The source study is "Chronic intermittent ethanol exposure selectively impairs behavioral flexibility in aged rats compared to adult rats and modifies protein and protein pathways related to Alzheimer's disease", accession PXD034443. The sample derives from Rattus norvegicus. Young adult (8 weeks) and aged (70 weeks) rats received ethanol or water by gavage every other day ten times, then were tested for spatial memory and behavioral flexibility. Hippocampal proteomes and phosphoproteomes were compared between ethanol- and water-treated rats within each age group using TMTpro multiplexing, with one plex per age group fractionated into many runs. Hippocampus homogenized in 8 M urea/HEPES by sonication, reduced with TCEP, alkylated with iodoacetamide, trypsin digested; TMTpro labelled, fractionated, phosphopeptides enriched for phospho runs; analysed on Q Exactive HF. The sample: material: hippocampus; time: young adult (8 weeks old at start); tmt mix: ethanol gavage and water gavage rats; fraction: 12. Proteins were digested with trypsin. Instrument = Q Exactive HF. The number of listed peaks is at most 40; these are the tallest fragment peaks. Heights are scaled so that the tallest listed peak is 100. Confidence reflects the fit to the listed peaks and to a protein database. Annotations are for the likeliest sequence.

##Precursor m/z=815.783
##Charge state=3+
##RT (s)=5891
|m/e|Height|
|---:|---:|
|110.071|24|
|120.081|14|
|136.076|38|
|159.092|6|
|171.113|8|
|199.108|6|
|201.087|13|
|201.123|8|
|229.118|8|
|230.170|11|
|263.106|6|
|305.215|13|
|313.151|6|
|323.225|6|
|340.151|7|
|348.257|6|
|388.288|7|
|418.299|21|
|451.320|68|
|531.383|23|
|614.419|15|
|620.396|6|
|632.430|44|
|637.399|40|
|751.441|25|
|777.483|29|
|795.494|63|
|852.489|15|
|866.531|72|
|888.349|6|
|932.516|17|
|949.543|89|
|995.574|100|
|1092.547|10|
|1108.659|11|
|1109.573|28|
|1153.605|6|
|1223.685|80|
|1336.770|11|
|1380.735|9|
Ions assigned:
451.32 y1 +K[+304.2071]
637.40 y2 +W
751.44 y3 +N
852.49 y4 +T
949.54 y5 +P
1109.57 y6 +C[+57.0215]
418.30 b1 +[+304.2071]-L
531.38 b2 +L
632.43 b3 +T
795.49 b4 +Y
866.53 b5 +A
995.57 b6 +E
1108.66 b7 +I
1223.69 b8 +D
1336.77 b9 +I
932.52 y5-NH3
1092.55 y6-NH3
614.42 b3-H2O
777.48 b4-H2O
171.11 PT-CO internal
199.11 PT internal
201.09 AE internal
201.12 ID-CO internal
229.12 ID internal
313.15 PTN internal
136.08 imm. Y
159.09 imm. W
305.22 tag ion
Candidate sequences:
#1 [+304.2071]-LLTYAEIDIC[+57.0215]PTNWK[+304.2071] [very high]
Molecular formula: C100[13C]14H179N21[15N]4O31S; Calculated mass: 2444.3271 Da; Residues the ladder does not order: none